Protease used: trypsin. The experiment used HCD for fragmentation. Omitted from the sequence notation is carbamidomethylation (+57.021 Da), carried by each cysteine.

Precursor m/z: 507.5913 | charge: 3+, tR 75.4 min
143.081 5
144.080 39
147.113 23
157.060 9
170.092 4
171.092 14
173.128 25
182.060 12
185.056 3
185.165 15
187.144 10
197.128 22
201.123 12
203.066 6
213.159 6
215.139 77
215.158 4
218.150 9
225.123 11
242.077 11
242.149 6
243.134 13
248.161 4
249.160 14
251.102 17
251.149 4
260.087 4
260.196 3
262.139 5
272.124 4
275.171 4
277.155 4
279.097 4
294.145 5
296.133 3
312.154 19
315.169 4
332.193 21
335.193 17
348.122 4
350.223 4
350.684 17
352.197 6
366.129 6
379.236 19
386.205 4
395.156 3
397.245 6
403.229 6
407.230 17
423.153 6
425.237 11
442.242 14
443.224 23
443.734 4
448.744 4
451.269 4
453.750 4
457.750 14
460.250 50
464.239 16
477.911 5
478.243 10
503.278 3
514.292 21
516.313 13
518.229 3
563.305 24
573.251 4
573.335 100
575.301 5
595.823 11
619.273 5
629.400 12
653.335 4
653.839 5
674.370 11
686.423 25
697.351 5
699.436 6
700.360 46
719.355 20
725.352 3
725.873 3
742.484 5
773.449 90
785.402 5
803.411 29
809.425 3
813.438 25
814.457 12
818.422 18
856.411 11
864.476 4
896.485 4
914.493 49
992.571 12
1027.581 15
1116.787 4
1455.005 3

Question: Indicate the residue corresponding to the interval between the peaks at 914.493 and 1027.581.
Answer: The two peaks differ by 113.088; this matches leucine or isoleucine (L/I), residue mass 113.084.

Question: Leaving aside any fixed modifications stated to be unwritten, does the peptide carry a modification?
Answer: None.

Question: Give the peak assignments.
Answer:
147.113 → y1
242.077 → int GSD-H2O
248.161 → y2
260.087 → int GSD
335.193 → y3
348.122 → int SDY-H2O
350.684 → y6++
352.197 → int TIH
366.129 → int SDY
407.230 → y7++
423.153 → int GSDY
448.744 → y8-H2O++
451.269 → int TIHV
457.750 → y8++
464.239 → y4
514.292 → y9++
563.305 → y5
595.823 → y10++
653.335 → y11++
653.839 → y11++ 13C
700.360 → y6
725.352 → y13++
813.438 → y7
896.485 → y8-H2O
914.493 → y8
1027.581 → y9

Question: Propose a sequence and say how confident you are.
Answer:
1. AGSDYLTIHVESTK	0.99

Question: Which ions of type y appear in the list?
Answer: y1, y2, y3, y4, y5, y6, y7, y8, y9, y10, y11 and y13.

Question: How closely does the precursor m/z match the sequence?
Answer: Since the calculated m/z is 507.5912, the error works out to +0.2 ppm.

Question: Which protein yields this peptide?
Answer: Ribulose-phosphate 3-epimerase (rpe, A0A1Z3N6J6, Bdellovibrio bacteriovorus), residues 79 to 92.

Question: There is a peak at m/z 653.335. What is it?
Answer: At m/z 653.335 the ion is y11++, which denotes the last 11 residues (DYLTIHVESTK), charge 2+.